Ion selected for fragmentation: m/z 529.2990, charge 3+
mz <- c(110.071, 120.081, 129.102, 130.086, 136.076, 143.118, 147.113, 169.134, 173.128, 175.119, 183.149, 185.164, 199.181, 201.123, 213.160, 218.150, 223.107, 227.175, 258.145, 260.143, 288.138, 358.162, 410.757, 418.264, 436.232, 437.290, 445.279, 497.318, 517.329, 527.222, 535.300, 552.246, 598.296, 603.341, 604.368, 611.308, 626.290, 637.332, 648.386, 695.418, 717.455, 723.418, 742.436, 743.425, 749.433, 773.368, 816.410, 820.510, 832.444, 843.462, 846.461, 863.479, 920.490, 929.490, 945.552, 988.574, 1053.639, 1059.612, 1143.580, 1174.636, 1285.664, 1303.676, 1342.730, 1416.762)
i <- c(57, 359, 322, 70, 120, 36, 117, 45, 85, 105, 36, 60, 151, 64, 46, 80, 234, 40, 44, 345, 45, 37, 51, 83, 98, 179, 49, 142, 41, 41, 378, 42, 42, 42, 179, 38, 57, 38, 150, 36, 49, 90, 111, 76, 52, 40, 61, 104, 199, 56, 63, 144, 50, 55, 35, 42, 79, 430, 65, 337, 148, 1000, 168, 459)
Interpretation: LIRNPENTIVNFR
ID confidence: 99%
PTMs: none | Error: +1.0 ppm | Intensity explained: 22% | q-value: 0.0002 | From protein: Ssz1p (SSZ1, Q5A678) | Location: 57-69 | Observed mass: 1584.875 Da | Order taken from the database: R3-N4, P5-E6, N11-F12
What each peak is: 535.30 (y4), 120.08 (imm F), 199.18 (a2), 648.39 (y5), 863.48 (y7), 497.32 (b4), 175.12 (y1), 436.23 (y3), 723.42 (b6), 749.43 (y6), 920.49 (b8-H2O), 227.18 (b2), 695.42 (a6)

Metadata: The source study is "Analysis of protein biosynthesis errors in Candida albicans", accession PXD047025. The sample material stems from Candida albicans. Sample details: strain: T0; genotype: wild type; material: cells; medium: YPD; time: exponential phase (OD 1.0-1.5). enzyme=trypsin. Instrument: Q Exactive.